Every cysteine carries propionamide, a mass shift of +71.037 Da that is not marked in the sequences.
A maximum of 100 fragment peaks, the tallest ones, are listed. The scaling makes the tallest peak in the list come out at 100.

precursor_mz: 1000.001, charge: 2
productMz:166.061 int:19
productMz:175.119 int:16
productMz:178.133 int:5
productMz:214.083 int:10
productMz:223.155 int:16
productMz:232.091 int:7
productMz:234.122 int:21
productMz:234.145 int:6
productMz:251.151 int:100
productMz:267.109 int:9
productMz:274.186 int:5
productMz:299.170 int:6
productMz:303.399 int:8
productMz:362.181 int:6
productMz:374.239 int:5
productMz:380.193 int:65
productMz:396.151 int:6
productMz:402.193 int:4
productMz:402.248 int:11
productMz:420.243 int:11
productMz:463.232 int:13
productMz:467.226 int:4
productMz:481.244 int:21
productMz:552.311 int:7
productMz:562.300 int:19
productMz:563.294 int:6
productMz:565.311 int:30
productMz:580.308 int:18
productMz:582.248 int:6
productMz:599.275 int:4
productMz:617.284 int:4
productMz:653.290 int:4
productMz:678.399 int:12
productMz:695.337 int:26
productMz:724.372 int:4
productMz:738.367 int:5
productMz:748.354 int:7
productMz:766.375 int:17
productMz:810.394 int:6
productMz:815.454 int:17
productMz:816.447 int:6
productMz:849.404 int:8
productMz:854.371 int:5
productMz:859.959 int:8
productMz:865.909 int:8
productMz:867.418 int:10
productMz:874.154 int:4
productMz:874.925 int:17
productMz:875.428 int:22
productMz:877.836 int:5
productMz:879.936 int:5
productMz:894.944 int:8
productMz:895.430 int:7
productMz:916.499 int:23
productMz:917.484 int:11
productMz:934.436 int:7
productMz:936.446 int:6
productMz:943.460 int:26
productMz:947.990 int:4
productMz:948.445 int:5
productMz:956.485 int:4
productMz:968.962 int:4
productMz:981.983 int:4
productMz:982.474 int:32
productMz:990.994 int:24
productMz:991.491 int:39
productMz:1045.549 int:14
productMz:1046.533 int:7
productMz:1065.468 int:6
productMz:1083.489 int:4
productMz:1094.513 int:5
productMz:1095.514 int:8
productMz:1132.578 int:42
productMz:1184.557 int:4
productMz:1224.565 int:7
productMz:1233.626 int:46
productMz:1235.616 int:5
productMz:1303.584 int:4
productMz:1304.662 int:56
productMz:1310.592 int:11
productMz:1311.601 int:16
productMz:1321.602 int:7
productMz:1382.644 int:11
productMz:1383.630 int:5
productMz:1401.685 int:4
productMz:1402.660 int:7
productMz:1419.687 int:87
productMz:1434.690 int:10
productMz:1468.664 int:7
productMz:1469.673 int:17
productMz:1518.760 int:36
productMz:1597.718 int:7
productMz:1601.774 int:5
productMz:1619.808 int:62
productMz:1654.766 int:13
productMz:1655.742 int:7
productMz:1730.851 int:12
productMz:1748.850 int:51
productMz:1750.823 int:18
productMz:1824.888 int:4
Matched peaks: 175.119 [y1], 274.186 [y2], 402.248 [y3], 565.311 [y4], 678.399 [y5], 815.454 [y6], 916.499 [y7], 1045.549 [y8], 1132.578 [y9], 1233.626 [y10], 1304.662 [y11], 1419.687 [y12], 1518.760 [y13], 1619.808 [y14], 1748.850 [y15], 874.925 [y15²⁺], 943.460 [y16²⁺], 251.151 [b2], 380.193 [b3], 481.244 [b4], 580.308 [b5], 695.337 [b6], 766.375 [b7], 867.418 [b8], 1083.489 [b10], 1184.557 [b11], 1321.602 [b12], 1434.690 [b13], 1824.888 [b16], 1401.685 [y12-H2O], 1402.660 [y12-NH3], 1601.774 [y14-H2O], 1730.851 [y15-H2O], 865.909 [y15-H2O²⁺], 362.181 [b3-H2O], 463.232 [b4-H2O], 562.300 [b5-H2O], 748.354 [b7-H2O], 849.404 [b8-H2O], 936.446 [b9-H2O], 1303.584 [b12-H2O], 223.155 [a2], 552.311 [a5], 990.994 [precursor-H2O²⁺], 991.491 [precursor-NH3²⁺], 267.109 [internal-HE], 467.226 [internal-HETV], 875.428 [y15²⁺ 13C]
Top hit: LHETVDATSETHIYQVR (confidence 99%)
Molecular formula: C86H135N25O30; Explained intensity: 72%; Backbone bonds with an ion: 16 of 16; Source protein: Cleavage and polyadenylation specificity factor subunit 2 (CPSF2, Q9P2I0); Position in protein: 593-609; Precursor neutral mass: 1997.987 Da

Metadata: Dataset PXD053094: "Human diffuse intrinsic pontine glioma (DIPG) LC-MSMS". Origin (species): Homo sapiens. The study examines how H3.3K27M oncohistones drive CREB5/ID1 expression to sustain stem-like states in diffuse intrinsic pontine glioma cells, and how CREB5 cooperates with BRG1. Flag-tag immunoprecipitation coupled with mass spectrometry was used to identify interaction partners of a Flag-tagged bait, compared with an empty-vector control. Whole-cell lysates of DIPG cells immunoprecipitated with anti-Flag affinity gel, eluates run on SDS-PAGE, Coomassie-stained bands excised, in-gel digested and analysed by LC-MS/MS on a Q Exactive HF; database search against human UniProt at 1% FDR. Conditions of this sample: material: anti-Flag immunoprecipitate from whole-cell lysate; extract: Flag affinity pull-down, SDS-PAGE gel bands. Digestion protease: trypsin. Measured on Q Exactive HF (HCD).